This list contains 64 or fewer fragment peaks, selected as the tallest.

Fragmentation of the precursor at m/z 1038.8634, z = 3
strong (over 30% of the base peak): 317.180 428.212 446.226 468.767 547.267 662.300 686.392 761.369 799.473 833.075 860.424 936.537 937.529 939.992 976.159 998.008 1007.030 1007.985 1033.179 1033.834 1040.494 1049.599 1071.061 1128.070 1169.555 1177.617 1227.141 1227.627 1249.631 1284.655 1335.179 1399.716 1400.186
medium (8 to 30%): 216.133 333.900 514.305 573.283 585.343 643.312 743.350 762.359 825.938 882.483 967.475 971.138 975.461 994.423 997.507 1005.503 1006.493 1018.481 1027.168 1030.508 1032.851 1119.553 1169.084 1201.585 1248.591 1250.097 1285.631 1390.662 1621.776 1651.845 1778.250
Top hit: TSKETDVVNFDDIASSENLLHLTANRPK (0.99)
Theoretical neutral mass: 3113.5629 Da | Mass error: +1.7 ppm | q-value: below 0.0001 | Protein match: CD2-associated protein (CD2AP, Q9Y5K6) | Location: 468-495 | Taxon: Homo sapiens | Order taken from the database: T1-S2, A14-L20, N25-K28
Peaks accounted for:
216.133: internal SK
317.180: b3+
428.212: b4-H2O+
446.226: b4+
468.767: y8++
514.305: y4+
547.267: b5+
585.343: y5+
662.300: b6+
686.392: y6+
743.350: b7-H2O+
761.369: b7+
799.473: y7+
825.938: y15++
860.424: b8+
882.483: y16++
936.537: y8+
939.992: y17++
976.159: y26+++
997.507: y18++
998.008: y18++ 13C
1032.851: parent-H2O+++
1033.179: parent-NH3+++
1071.061: y19++
1119.553: y20-NH3++
1128.070: y20++
1169.084: y21-NH3++
1177.617: y21++
1227.141: y22++
1284.655: y23++
1335.179: y24++
1399.716: y25++

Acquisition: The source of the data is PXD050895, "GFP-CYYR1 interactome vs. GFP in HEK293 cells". Sample origin: Homo sapiens. Sample conditions: strain: HEK293; material: cell lysate; extract: GFP-Trap affinity pull-down. Proteolytic enzyme: trypsin. Fragment spectra were generated by HCD and measured on Q Exactive HF-X.